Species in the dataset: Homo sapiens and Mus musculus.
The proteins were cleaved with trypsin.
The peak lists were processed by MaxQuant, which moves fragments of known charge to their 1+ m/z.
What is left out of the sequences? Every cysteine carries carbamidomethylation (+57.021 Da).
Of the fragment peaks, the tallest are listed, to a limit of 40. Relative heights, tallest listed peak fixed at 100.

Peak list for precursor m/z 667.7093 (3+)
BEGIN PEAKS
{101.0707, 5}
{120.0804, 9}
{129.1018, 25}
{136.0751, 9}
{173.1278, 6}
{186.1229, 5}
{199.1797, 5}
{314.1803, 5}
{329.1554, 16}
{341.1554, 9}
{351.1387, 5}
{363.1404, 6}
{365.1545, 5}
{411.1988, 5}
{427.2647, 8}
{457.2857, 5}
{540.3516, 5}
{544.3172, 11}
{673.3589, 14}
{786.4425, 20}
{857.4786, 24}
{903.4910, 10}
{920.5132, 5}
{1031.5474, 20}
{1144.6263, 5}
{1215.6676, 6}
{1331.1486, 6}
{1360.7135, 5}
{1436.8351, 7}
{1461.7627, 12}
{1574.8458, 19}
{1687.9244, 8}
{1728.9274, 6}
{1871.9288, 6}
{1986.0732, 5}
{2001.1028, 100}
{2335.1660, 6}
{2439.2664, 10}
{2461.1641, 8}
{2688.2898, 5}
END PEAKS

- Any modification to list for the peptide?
  Negative.

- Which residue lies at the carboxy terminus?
  Arginine, R.

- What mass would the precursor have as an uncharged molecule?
  It is 2000.106 Da, since (m/z − 1.00728) × 3 gives that value.

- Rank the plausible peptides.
  AGGKILTFDQLALESPKGR (0.99)

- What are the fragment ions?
  * 101.0707 = a2+
* 120.0804 = immonium F
* 186.1229 = internal GK
* 314.1803 = b4+
* 427.2647 = b5+
* 457.2857 = y4+
* 540.3516 = b6+
* 544.3172 = y5+
* 673.3589 = y6+
* 786.4425 = y7+
* 857.4786 = y8+
* 903.4910 = b9+
* 1031.5474 = b10+
* 1144.6263 = b11+
* 1215.6676 = b12+
* 1360.7135 = y12+
* 1461.7627 = y13+
* 1574.8458 = y14+
* 1687.9244 = y15+
* 2001.1028 = p+

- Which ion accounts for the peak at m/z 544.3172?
  The peak at m/z 544.3172 is the ion y5+, which here means the last 5 residues (SPKGR), charge 1+.